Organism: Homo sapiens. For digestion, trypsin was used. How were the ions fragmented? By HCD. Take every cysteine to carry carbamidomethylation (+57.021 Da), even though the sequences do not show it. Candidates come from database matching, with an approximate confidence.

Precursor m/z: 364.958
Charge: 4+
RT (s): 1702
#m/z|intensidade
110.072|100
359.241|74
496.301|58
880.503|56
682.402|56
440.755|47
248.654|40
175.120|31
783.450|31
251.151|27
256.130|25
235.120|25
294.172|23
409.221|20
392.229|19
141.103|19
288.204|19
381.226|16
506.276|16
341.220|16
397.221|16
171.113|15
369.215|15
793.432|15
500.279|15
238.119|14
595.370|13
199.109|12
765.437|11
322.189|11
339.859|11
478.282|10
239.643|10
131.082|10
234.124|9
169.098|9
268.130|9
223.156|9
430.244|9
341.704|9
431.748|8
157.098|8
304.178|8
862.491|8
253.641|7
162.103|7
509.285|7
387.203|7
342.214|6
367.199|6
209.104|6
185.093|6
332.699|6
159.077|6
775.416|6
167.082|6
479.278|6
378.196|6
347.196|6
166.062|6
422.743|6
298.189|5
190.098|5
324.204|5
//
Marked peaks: {"175.120": "y1", "288.204": "y2", "359.241": "y3", "496.301": "y4", "248.654": "y4^2", "595.370": "y5", "298.189": "y5^2", "682.402": "y6", "341.704": "y6^2", "783.450": "y7", "392.229": "y7^2", "880.503": "y8", "440.755": "y8^2", "294.172": "y8^3", "509.285": "y9^2", "339.859": "y9^3", "430.244": "y12^3", "347.196": "y13^4", "169.098": "b2", "256.130": "b3", "775.416": "b8", "342.214": "y3-NH3", "479.278": "y4-NH3", "332.699": "y6-H2O^2", "765.437": "y7-H2O", "862.491": "y8-H2O", "431.748": "y8-H2O^2", "500.279": "y9-H2O^2", "238.119": "b3-H2O", "141.103": "a2", "131.082": "int SA-CO", "157.098": "int PS-CO", "159.077": "int SA", "167.082": "int PS-H2O", "171.113": "int PT-CO", "185.093": "int PS", "199.109": "int PT", "209.104": "int HA", "223.156": "int LH-CO", "235.120": "int HP", "251.151": "int LH", "322.189": "int ALH", "369.215": "int PSAL", "409.221": "int SALH", "506.276": "int PSALH", "110.072": "imm(H)"}
Sequence: APSALHPTSVHALR 99%
PTMs: none
Matched intensity: 85%
Source protein: Phospholipase B1, membrane-associated (PLB1, Q6P1J6)
Location: 721-734
Species: Homo sapiens
Observed mass: 1455.803 Da
Order not shown by the fragments: A4-L5